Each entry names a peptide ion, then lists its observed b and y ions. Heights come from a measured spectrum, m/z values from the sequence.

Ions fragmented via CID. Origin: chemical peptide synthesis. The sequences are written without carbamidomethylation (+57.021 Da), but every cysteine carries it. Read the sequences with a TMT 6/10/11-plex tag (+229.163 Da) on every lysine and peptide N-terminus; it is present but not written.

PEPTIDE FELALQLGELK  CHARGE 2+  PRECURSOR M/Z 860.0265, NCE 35
376.276	47	y1
377.239	20	b1
394.758	1	y5^2+
458.787	1	y6^2+
489.360	42	y2
506.281	69	b2
515.329	1	y7^2+
550.847	3	y8^2+
607.390	2	y9^2+
618.402	17	y3
619.365	57	b3
671.911	2	y10^2+
675.424	100	y4
690.402	82	b4
788.508	66	y5
803.486	65	b5
916.567	41	y6
931.545	81	b6
1029.651	52	y7
1044.629	54	b7
1100.688	53	y8
1101.651	33	b8
1213.772	37	y9
1230.693	32	b9
1342.814	18	y10
1343.777	29	b10

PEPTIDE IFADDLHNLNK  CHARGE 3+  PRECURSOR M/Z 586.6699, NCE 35
343.254	5	b1
359.226	1	y4^2+
376.276	18	y1
427.756	20	y5^2+
484.298	51	y6^2+
490.319	64	y2
521.282	26	b7^2+
541.811	8	y7^2+
561.360	3	b3
578.303	41	b8^2+
603.403	43	y3
634.843	44	y9^2+
676.387	23	b4
691.867	12	b10^2+
708.378	5	y10^2+
717.446	73	y4
791.414	100	b5
854.505	2	y5
904.498	46	b6
1041.557	2	b7

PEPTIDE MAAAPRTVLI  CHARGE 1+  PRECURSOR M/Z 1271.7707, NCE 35
361.211	5	b1
432.248	26	b2
503.285	59	b3
574.322	100	b4
601.403	1	y5
671.375	3	b5
698.456	31	y6
769.493	12	y7
827.476	30	b6
840.530	14	y8
911.567	44	y9
928.524	18	b7
1027.592	16	b8
1140.676	68	b9

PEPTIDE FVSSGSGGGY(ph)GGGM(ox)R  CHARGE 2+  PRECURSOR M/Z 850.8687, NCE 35
322.154	2	y2
377.239	60	b1
379.176	4	y3
436.197	3	y4
476.307	84	b2
493.219	9	y5
563.339	43	b3
613.219	1	y13^2+
650.371	31	b4
662.753	1	y14^2+
707.393	27	b5
736.248	6	y6
793.270	100	y7
794.425	58	b6
907.313	23	y9
908.468	21	b8
965.489	11	b9
994.345	16	y10
1051.366	22	y11
1138.398	25	y12
1208.519	28	b10
1225.430	54	y13
1265.540	9	b11
1322.562	9	b12
1324.499	31	y14
1379.583	9	b13
1526.618	10	b14

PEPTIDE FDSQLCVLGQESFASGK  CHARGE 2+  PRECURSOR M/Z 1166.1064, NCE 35
376.276	9	y1
377.239	5	b1
433.297	13	y2
492.266	43	b2
520.329	22	y3
570.298	1	y9^2+
579.298	7	b3
591.366	18	y4
707.356	30	b4
738.435	13	y5
820.440	33	b5
825.467	39	y6
954.509	22	y7
980.471	47	b6
1079.539	58	b7
1082.568	11	y8
1139.589	100	y9
1192.623	51	b8
1249.645	12	b9
1252.673	56	y10
1351.742	22	y11
1377.703	17	b10
1506.746	21	b11
1511.773	42	y12
1593.778	9	b12
1624.857	16	y13
1740.846	7	b13
1752.915	4	y14
1811.884	11	b14
1839.947	31	y15
1898.916	4	b15
1954.974	8	y16
1955.937	6	b16

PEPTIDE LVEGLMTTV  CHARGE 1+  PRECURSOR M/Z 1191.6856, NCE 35
343.254	5	b1
442.323	16	b2
571.365	39	b3
628.387	42	b4
741.471	89	b5
849.439	2	y8
872.511	100	b6
973.559	86	b7
1074.607	50	b8

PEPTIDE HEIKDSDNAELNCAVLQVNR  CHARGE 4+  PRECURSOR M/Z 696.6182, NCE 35
289.162	6	y2
315.190	2	y5^2+
364.724	2	y6^2+
388.230	11	y3
480.258	3	y8^2+
490.265	1	b9^3+
516.289	19	y4
533.279	5	b10^3+
537.280	2	y9^2+
541.324	1	b5^2+
570.974	6	b11^3+
584.840	1	b6^2+
593.822	2	y10^2+
608.988	8	b12^3+
609.356	10	b3
629.373	31	y5
642.353	2	b7^2+
662.331	43	b13^3+
686.010	20	b14^3+
719.033	100	b15^3+
728.441	13	y6
734.893	3	b9^2+
750.883	2	y13^2+
756.728	48	b16^3+
799.478	66	y7
832.437	26	b18^3+
855.957	10	b11^2+
870.451	21	b19^3+
912.978	4	b12^2+
959.509	3	y8
966.614	2	b4
992.994	3	b13^2+
1028.512	9	b14^2+
1073.552	2	y9
1078.046	7	b15^2+
1134.588	2	b16^2+